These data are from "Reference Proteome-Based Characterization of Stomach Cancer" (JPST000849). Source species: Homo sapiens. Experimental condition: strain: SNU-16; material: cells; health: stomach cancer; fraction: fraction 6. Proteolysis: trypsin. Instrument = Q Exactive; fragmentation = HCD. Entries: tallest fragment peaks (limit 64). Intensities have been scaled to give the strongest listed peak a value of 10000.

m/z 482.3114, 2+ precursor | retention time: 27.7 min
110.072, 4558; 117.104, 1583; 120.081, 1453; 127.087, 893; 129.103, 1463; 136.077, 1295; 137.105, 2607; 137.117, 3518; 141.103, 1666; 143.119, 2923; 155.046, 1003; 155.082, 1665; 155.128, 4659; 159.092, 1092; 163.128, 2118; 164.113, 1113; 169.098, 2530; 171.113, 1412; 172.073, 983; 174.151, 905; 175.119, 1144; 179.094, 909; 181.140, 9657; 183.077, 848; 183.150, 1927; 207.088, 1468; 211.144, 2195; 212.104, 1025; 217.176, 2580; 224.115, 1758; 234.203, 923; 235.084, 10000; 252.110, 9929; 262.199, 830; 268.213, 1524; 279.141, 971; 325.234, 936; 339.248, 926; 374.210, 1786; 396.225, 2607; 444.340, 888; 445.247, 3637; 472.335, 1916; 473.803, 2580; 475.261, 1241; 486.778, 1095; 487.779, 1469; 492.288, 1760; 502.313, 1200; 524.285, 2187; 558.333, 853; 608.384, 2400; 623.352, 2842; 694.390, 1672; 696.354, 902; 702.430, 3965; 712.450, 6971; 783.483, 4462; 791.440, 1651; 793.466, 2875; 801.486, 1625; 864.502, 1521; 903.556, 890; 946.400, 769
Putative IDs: {"R[Label:13C(6)]VPIPVDR[Label:13C(6)]": "99%"}
Theoretical neutral mass: 962.6064 Da; Intensity explained: 24%; Bond coverage: 4 of 7; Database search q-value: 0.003; Organism: Homo sapiens; Order not shown by the fragments: P3-I4, P5-D7
Interpreted peaks:
m/z 163.13: y1-H2O
m/z 164.11: y1-NH3
m/z 181.14: y1
m/z 234.20: a2
m/z 262.20: b2
m/z 279.14: y2-NH3
m/z 444.34: a4
m/z 472.34: b4
m/z 473.80: precursor-NH3++
m/z 475.26: y4-NH3
m/z 492.29: y4
m/z 702.43: y6
m/z 783.48: b7
m/z 801.49: y7